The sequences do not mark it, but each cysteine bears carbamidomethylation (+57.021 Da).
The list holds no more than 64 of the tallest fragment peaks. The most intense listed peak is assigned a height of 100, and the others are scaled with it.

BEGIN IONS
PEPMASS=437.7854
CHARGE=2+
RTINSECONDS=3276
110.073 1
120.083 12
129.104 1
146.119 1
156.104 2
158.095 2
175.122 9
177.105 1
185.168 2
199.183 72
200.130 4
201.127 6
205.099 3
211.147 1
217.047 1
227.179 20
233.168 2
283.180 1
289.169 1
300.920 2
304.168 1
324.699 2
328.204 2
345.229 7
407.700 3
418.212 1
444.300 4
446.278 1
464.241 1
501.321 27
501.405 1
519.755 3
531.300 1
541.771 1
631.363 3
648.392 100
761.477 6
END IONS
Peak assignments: 175.122 -> y1, 345.229 -> y3, 444.300 -> y4, 501.321 -> y5, 648.392 -> y6, 324.699 -> y6^2, 761.477 -> y7, 227.179 -> b2, 158.095 -> y1-17, 328.204 -> y3-17, 631.363 -> y6-17, 199.183 -> a2, 177.105 -> int(FG-28), 205.099 -> int(FG), 304.168 -> int(FGV), 120.083 -> imm(F)
Peptide call: LIFGVGLR
Match confidence: 0.99
Modified residues: none
Molecular formula: C42H71N11O9
Calculated monoisotopic mass: 873.5436 Da
Error: +14.4 ppm
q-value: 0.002
Neutral mass: 873.556 Da
Cleavage: one end was not made by the enzyme

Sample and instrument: Experimental condition: material: bacterial cells; medium: meat simulation medium; time: exponential growth phase. The enzyme used for digestion was trypsin. Run on Q Exactive HF-X, fragmented with HCD.